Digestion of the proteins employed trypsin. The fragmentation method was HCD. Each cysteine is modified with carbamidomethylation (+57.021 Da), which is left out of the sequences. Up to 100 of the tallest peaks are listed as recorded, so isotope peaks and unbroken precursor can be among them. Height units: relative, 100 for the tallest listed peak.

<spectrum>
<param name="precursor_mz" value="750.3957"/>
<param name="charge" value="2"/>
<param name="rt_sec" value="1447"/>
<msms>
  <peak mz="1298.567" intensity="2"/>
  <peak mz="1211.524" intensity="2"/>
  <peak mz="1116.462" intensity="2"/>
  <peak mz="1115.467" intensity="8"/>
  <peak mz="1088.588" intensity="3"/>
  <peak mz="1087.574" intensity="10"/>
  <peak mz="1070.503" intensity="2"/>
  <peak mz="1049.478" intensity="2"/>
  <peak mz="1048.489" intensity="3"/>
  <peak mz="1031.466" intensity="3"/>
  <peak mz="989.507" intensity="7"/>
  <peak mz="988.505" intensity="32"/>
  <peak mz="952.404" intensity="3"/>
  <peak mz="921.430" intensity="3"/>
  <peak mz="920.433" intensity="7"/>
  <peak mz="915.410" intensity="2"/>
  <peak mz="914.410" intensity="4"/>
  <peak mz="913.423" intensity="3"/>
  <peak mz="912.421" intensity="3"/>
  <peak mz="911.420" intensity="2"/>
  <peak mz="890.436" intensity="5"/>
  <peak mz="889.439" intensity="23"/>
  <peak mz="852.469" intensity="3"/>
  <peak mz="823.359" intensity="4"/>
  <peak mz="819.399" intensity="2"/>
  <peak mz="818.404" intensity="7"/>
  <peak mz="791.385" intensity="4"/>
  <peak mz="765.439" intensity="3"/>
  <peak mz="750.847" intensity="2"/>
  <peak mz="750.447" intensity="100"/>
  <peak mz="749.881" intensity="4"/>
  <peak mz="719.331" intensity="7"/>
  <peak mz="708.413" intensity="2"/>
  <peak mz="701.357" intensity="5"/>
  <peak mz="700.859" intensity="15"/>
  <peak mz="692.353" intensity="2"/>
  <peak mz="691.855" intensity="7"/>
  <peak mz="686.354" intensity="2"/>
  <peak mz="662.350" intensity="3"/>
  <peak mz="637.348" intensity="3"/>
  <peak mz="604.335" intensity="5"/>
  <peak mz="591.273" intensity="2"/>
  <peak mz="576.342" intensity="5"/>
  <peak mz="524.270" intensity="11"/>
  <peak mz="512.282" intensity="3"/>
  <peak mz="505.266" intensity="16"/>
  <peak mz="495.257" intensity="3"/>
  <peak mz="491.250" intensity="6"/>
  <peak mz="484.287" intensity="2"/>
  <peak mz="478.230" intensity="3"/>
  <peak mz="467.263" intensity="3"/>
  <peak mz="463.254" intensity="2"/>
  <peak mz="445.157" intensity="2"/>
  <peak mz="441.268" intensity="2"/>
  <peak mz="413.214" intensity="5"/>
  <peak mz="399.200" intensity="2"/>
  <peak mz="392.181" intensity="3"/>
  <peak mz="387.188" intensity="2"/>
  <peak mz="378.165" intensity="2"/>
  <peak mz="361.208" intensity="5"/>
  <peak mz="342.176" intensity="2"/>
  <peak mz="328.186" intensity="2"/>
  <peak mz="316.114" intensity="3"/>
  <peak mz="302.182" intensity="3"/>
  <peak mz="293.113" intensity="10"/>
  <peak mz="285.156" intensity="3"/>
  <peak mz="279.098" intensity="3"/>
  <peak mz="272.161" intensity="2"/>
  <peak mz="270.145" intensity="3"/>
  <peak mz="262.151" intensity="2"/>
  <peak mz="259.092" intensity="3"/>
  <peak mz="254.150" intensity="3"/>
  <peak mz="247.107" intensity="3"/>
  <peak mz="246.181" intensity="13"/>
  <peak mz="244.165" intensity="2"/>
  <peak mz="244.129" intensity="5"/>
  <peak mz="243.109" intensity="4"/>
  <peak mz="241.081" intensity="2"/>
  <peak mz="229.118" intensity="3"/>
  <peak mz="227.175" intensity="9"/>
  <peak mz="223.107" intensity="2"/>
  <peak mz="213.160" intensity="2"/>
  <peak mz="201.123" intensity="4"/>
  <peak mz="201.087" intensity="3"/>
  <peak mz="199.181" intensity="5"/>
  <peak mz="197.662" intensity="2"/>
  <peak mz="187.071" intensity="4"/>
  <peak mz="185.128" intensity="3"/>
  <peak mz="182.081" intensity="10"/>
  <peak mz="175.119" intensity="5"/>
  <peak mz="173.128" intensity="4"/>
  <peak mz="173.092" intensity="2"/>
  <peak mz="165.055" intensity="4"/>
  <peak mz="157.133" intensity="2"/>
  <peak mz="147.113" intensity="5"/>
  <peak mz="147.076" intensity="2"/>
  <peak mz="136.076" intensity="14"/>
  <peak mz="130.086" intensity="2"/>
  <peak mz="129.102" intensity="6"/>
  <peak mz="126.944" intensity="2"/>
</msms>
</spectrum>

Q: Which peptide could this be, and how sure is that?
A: LGNQVVAVQEEASR
Estimated confidence: 0.99
Other contenders: n/a

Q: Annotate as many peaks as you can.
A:
y1+ 175.119
y2+ 262.151
y5+ 591.273
y6+ 719.331
y7+ 818.404
y8+ 889.439
y9+ 988.505
y10+ 1087.574
b3+ 285.156
b4+ 413.214
b5+ 512.282
b5-NH3+ 495.257
a5+ 484.287
int. NQV 342.176
int. GNQV 399.200
y8+ M+1 890.436
y9+ M+1 989.507